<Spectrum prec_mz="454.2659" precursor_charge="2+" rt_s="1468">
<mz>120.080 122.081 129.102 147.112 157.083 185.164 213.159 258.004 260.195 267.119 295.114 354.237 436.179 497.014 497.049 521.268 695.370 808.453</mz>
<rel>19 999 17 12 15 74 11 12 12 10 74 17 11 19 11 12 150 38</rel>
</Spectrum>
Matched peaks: y1 +K 147.112, y2 +I 260.195, y6 695.370, y7 +L 808.453, b2 +VL 213.159, y1-H2O 129.102, a2 185.164, SSFN internal 436.179, imm F 120.080
Best candidate: VLSSFNIK [secure, 99%]
Monoisotopic mass: 906.5175 Da
Intensity explained: 23%
Backbone bonds with an ion: 4 of 7
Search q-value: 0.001
Organism: Spironucleus salmonicida
Observed mass: 906.517 Da
Order not shown by the fragments: S3-N6

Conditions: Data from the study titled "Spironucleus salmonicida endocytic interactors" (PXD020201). The sample was taken from Spironucleus salmonicida. Sample details: extract: native anti-HA co-immunoprecipitation eluate. Enzyme used for proteolysis: trypsin. Instrument = Orbitrap Fusion Lumos.